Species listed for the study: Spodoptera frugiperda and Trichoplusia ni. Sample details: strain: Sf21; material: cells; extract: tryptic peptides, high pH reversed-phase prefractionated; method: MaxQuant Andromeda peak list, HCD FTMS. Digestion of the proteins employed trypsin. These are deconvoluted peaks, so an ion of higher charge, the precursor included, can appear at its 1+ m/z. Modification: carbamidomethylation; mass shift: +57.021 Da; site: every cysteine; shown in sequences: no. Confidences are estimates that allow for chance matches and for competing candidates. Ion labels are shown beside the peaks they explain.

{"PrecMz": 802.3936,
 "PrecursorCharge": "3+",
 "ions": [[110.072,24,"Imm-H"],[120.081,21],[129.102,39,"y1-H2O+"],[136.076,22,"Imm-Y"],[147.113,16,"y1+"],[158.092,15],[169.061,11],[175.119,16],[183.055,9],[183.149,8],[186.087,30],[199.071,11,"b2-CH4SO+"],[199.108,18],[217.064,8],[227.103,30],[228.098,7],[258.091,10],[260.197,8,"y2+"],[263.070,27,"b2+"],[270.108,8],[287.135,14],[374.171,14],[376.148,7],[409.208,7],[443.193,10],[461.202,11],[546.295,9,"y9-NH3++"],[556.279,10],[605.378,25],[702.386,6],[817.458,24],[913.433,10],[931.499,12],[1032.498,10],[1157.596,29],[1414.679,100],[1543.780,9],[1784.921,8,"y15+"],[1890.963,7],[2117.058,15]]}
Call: M(ox)DSTGLPNHTQVTEEVYQVLK
Est. probability: 0.60